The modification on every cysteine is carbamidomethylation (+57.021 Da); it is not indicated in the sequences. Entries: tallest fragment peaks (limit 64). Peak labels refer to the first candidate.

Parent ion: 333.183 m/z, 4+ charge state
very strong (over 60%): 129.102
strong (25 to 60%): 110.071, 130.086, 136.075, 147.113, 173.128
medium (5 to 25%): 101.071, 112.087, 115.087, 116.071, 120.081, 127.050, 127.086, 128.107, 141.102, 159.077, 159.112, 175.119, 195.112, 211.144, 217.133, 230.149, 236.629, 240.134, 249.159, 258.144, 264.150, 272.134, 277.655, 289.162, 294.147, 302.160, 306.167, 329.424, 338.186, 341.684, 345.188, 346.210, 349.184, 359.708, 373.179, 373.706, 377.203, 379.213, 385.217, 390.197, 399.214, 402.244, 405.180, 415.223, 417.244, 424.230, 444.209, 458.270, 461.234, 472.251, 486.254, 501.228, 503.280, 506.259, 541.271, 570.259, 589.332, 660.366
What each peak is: 129.102: y1-H2O | 173.128: a2 | 147.113: y1 | 130.086: y1-NH3 | 379.213: y7++ | 461.234: y4 | 660.366: y6 | 472.251: b4 | 589.332: y5 | 346.210: y3 | 258.144: y2-NH3 | 385.217: int. IRD | 377.203: y10+++ | 101.071: Imm-Q | 444.209: y4-NH3 | 112.087: Imm-R-NH3 | 236.629: b4++
Candidate peptides:
* SIRDTPAKN[+0.9840]AQK, 75%
* SIRDTPAKNAQ[+0.9840]K, 25%
Species: Homo sapiens; Neutral mass: 1328.703 Da

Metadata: The sample originates from Homo sapiens. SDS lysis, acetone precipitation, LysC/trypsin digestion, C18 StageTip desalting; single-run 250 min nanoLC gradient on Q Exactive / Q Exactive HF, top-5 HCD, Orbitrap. Sample details: material: cell line; strain: TYKNUCP. Proteins were cut into peptides with trypsin. Acquired with HCD fragmentation.